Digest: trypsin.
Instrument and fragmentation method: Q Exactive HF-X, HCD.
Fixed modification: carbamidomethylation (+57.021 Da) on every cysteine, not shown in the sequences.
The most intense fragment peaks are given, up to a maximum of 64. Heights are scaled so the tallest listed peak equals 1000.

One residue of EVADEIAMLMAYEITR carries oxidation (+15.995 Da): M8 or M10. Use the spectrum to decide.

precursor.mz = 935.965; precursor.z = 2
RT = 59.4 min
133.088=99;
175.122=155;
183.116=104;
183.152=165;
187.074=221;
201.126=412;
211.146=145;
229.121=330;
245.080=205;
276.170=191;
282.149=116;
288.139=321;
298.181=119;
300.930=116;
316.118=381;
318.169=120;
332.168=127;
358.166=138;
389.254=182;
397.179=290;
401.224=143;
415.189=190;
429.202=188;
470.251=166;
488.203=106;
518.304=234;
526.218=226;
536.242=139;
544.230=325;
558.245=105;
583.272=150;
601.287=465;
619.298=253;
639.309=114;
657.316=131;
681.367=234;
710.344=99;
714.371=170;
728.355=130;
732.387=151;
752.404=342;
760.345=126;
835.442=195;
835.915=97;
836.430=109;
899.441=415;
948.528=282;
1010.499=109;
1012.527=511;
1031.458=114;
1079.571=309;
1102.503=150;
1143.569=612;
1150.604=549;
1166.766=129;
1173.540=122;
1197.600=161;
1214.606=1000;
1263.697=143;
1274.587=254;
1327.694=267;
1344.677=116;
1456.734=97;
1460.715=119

It is on M10, making the peptide EVADEIAMLM(ox)AYEITR. What is seen for y7 at 899.441 and y8 at 1012.527 fits M10 and does not fit M8.

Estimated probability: 0.99
Ion assignments: 175.122 (y1); 276.170 (y2); 389.254 (y3); 518.304 (y4); 681.367 (y5); 752.404 (y6); 899.441 (y7); 1012.527 (y8); 1143.569 (y9); 1214.606 (y10); 1327.694 (y11); 1456.734 (y12); 229.121 (b2); 415.189 (b4); 544.230 (b5); 657.316 (b6); 728.355 (b7); 835.442 (y7-64); 948.528 (y8-64); 1079.571 (y9-64); 1150.604 (y10-64); 1263.697 (y11-64); 282.149 (b3-18); 397.179 (b4-18); 526.218 (b5-18); 639.309 (b6-18); 710.344 (b7-18); 201.126 (a2); 187.074 (internal AD); 245.080 (internal DE); 316.118 (internal ADE); 332.168 (internal LM(ox)A); 358.166 (internal DEI); 429.202 (internal ADEI)
Likely interfering peptide: AEPLSVTAAEAAYGDMFK (2+), giving 760.345 (y6); 1031.458 (y9); 1102.503 (y10); 1173.540 (y11); 1274.587 (y12)